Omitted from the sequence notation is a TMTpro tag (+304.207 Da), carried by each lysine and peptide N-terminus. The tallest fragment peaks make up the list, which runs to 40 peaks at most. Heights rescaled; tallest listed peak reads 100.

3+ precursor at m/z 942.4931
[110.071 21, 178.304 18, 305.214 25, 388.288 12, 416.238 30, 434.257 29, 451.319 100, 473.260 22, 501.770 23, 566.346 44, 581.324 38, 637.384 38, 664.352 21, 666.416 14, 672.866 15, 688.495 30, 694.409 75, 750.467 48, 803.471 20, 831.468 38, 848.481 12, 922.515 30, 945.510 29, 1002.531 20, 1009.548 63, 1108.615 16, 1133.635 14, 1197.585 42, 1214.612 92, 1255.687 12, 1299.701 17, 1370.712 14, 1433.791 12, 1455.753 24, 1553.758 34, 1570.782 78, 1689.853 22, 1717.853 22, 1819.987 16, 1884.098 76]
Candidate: EFLHNGPDLQDFVSGDLADK (confidence 99%)
PTMs: only the fixed ones; Molecular formula: C114[13C]14H195N27[15N]4O40; Precursor mass error: +1.6 ppm; Explained intensity: 83%; Backbone bonds with an ion: 17 of 19; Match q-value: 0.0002; Protein: Lipoyl synthase, mitochondrial (Lias, Q99M04); Position in protein: 36-55; Observed mass: 2824.457 Da; Residues whose order the peaks leave open: P7-D8, G15-D16
Peak identities:
  451.319 y1+
  566.346 y2+
  637.384 y3+
  750.467 y4+
  922.515 y6+
  1009.548 y7+
  1108.615 y8+
  1255.687 y9+
  1370.712 y10+
  434.257 b1+
  581.324 b2+
  694.409 b3+
  831.468 b4+
  416.238 b4++
  945.510 b5+
  473.260 b5++
  1002.531 b6+
  501.770 b6++
  1214.612 b8+
  664.352 b9++
  1455.753 b10+
  1570.782 b11+
  1717.853 b12+
  1197.585 b8-NH3+
  1553.758 b11-NH3+
  666.416 a3+
  803.471 a4+
  1689.853 a12+
  110.071 immonium H
  305.214 tag ion

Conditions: Origin (species): Mus musculus. Sample details: strain: C57BL/6J; genotype: wild type; mixed in run: ages 6, 15, 24 and 30 months. Cleavage enzyme: trypsin. MS/MS acquired on Orbitrap Fusion Lumos.